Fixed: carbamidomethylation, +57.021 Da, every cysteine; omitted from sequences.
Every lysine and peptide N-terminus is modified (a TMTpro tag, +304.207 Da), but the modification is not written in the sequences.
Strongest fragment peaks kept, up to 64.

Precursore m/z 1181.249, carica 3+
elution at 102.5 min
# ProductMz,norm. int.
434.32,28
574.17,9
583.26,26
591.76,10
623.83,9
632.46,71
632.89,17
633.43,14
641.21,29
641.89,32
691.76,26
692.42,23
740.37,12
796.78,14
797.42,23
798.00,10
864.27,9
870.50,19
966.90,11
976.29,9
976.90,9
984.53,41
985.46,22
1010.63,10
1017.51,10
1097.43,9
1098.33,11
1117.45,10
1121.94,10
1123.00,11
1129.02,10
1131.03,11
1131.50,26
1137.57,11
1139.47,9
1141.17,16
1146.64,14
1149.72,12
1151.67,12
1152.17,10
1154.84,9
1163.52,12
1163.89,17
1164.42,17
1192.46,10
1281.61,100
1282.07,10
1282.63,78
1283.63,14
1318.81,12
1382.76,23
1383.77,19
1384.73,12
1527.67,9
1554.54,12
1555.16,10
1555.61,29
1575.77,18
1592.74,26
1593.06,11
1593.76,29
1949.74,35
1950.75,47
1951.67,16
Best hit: EPPLENPTVTPIPGDLCYFSFSGTELGTQA
Reliability: probable
PTMs: only the fixed ones
Monoisotopic mass: 3540.7295 Da
Matched intensity: 32%
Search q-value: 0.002
From protein: DUF3830 domain-containing protein (KY5_2971c, A0A291Q8F8)
Species: Streptomyces formicae
Measured neutral mass: 3540.725 Da
Peptide ends: one end was not made by the enzyme
Fragment ions: 1281.61 = b9, 1950.75 = y18 iso1, 984.53 = b6, 1949.74 = y18, 434.32 = b1, 1592.74 = b12, 1382.76 = b10, 985.46 = b6 iso1, 870.50 = b5, 1575.77 = b12-NH3, 1149.72 = b18++, 1010.63 = y10, 1097.43 = y11, 1527.67 = b25++

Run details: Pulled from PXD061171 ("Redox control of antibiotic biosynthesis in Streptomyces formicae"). Derived from Streptomyces formicae. The protease used was trypsin. Spectra were recorded on Orbitrap Eclipse using CID fragmentation. Fragments were measured at unit resolution, so match them within 0.5 m/z.